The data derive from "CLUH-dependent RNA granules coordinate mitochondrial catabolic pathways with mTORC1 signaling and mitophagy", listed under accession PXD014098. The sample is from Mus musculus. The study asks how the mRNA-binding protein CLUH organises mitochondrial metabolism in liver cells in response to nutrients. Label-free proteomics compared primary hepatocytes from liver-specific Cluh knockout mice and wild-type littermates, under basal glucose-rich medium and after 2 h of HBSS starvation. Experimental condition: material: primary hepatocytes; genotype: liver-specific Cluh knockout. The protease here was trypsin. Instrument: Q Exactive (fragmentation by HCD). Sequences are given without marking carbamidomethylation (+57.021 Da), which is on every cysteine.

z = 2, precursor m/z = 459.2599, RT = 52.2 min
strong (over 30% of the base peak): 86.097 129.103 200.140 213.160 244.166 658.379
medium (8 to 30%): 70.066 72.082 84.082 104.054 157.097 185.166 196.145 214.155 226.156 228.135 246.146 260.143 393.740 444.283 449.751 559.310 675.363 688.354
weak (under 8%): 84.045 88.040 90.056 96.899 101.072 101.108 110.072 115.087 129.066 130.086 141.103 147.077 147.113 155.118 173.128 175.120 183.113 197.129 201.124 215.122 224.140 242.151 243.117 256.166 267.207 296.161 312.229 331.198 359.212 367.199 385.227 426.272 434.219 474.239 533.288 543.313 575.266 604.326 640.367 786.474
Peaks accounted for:
147.11 y1
244.17 y2
331.20 y3
444.28 y4
559.31 y5
658.38 y6
786.47 y7
393.74 y7²⁺
260.14 b2
359.21 b3
474.24 b4
129.10 y1-H2O
130.09 y1-NH3
226.16 y2-H2O
426.27 y4-H2O
640.37 y6-H2O
385.23 y7-NH3²⁺
243.12 b2-NH3
70.07 P immonium
72.08 V immonium
84.08 K-NH3 immonium
86.10 L/I immonium
88.04 D immonium
101.11 K immonium
104.05 M immonium
Potential peptides:
1) MKVDLSPK (almost certain)
Molecular formula: C40H72N10O12S
Error: +0.1 ppm
Intensity explained: 57%
Cleavages seen: 7 of 7
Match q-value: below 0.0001
Protein match: Protein disulfide-isomerase A5 (Pdia5, Q921X9)
Protein positions: 95-102
Protein's organism: Mus musculus
Precursor neutral mass: 916.505 Da